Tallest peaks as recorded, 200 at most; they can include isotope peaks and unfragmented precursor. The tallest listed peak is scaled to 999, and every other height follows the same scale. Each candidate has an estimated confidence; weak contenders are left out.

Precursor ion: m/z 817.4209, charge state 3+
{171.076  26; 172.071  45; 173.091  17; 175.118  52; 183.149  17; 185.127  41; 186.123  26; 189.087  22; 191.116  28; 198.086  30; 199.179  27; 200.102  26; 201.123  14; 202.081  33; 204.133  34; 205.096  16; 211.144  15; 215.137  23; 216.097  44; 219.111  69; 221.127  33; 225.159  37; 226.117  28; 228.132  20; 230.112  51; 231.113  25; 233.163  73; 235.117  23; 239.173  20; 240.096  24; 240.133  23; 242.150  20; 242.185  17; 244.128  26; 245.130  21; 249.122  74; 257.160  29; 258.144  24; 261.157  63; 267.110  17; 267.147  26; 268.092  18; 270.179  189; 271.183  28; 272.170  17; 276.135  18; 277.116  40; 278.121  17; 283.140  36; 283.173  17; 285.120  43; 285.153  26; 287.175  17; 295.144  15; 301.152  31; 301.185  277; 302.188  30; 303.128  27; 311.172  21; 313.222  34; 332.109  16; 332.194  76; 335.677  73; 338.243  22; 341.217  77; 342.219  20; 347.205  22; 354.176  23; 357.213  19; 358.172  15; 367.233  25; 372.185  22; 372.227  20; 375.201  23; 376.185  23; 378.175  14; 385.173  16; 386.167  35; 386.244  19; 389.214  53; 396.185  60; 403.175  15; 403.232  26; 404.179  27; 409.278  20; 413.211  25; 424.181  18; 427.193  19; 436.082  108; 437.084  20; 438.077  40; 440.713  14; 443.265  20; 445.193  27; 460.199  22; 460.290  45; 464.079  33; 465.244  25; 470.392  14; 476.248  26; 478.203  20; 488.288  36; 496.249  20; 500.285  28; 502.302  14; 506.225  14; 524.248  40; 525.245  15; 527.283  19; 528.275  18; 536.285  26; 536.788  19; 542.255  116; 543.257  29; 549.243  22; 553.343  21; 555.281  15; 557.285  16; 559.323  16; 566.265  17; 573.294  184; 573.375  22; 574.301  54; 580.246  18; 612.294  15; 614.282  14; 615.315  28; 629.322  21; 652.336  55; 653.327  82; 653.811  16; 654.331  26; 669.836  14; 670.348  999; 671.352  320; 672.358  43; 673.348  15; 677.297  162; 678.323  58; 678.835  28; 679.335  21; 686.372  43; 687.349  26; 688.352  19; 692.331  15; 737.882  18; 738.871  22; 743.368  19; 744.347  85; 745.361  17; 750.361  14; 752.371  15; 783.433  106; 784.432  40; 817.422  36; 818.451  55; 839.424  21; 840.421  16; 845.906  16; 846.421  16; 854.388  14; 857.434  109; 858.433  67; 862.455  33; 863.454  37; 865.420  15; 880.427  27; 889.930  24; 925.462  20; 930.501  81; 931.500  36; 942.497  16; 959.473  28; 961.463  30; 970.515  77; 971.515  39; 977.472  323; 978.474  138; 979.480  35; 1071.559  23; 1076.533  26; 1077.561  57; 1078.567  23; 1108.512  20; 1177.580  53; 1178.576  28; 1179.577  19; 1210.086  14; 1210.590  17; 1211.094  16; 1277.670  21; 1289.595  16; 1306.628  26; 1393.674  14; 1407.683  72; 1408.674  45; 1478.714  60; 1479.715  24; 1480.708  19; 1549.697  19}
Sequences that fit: {"GVLAFLAATQATETVPHQDAQPGK": "99%"}
Molecular formula: C108H172N30O35
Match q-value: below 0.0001
From protein: Putative Amylo-alpha-1,6-glucosidase (NITMOv2_2514, A0A0K2GEB6)
Position in protein: 321-344
Species: Nitrospira moscoviensis
Measured neutral mass: 2449.241 Da
Stretches of unproven order: G1-L3, A8-Q10, Q18-D19, A20-Q21, G23-K24
Annotation:
m/z 186.123: y2-H2O+
m/z 204.133: y2+
m/z 226.117: internal-AAT-H2O
m/z 242.185: a3+
m/z 244.128: internal-AAT
m/z 270.179: b3+
m/z 271.183: b3+ M+1
m/z 283.140: internal-QPG
m/z 283.173: y3-H2O+
m/z 301.185: y3+
m/z 302.188: y3+ M+1
m/z 313.222: a4+
m/z 332.194: internal-LAF
m/z 341.217: b4+
m/z 342.219: b4+ M+1
m/z 354.176: internal-AQPG
m/z 357.213: internal-LAAT
m/z 372.185: y7++
m/z 403.232: internal-AFLA
m/z 440.713: y8++
m/z 460.290: a5+
m/z 478.203: internal-PHQD
m/z 488.288: b5+
m/z 500.285: y5+
m/z 653.811: y12++
m/z 677.297: internal-PHQDAQ
m/z 743.368: y7+
m/z 817.422: precursor+++
m/z 845.906: y16-NH3++
m/z 880.427: y8+
m/z 889.930: y17++
m/z 925.462: y18++
m/z 959.473: y9-H2O+
m/z 977.472: y9+
m/z 978.474: y9+ M+1
m/z 979.480: y9+ M+2
m/z 1076.533: y10+
m/z 1177.580: y11+
m/z 1178.576: y11+ M+1
m/z 1179.577: y11+ M+2
m/z 1289.595: y12-NH3+
m/z 1306.628: y12+
m/z 1407.683: y13+
m/z 1478.714: y14+
m/z 1479.715: y14+ M+1
m/z 1480.708: y14+ M+2

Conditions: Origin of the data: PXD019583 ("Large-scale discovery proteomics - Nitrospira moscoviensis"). Taxon: Nitrospira moscoviensis. Sample conditions: run type: fraction series; strain: M-1; genome: NZ_CP011801.1; material: cells; medium: NOB mineral salts medium with nitrite; setting: membrane bioreactor, steady state; extract: soluble protein fraction, high pH reversed-phase fractionated; fraction: high pH fraction 6. Proteins were proteolysed with trypsin. Measured on Q Exactive.